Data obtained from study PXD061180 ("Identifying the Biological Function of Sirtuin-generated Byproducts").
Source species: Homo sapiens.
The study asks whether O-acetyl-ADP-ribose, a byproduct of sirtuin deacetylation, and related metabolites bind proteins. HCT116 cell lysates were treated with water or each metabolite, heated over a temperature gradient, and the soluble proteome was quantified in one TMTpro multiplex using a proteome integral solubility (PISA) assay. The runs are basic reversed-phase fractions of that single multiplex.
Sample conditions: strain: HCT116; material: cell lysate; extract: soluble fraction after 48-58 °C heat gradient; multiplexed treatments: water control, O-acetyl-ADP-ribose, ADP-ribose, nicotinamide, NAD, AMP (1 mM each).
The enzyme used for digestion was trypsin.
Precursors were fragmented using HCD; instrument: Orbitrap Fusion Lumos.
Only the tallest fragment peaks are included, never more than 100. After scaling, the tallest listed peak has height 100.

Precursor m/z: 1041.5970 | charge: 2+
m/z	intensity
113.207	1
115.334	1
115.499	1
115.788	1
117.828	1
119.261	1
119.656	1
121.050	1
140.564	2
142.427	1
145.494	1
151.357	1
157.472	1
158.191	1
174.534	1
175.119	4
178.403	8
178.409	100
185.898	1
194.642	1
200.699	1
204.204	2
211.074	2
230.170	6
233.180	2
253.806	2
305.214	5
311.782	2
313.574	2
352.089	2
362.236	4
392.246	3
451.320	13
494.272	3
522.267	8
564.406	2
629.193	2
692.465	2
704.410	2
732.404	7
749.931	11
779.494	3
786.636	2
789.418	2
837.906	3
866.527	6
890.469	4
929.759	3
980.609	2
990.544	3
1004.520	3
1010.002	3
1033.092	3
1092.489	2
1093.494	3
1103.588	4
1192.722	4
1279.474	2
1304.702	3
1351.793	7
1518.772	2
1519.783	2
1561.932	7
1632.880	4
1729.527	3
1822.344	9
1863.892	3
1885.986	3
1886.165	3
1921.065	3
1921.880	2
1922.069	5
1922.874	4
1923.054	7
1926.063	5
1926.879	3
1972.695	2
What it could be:
- [TMTpro]-GC[Carbamidomethyl]PIGTGGVLSSQIK[TMTpro] 99%
Elemental formula: C78[13C]14H158N20[15N]4O27S; Error: -0.3 ppm; Bond coverage: 12 of 14; Precursor neutral mass: 2081.179 Da; Residues whose order the peaks leave open: P3-I4
What each peak is: 305.214 -> whole tag, 362.236 -> b1, 451.320 -> y1, 494.272 -> a2, 522.267 -> b2, 564.406 -> y2, 692.465 -> y3, 704.410 -> a4, 732.404 -> b4, 779.494 -> y4, 789.418 -> b5, 866.527 -> y5, 890.469 -> b6, 1004.520 -> b8, 1033.092 -> p-17^2+, 1103.588 -> b9, 1192.722 -> y9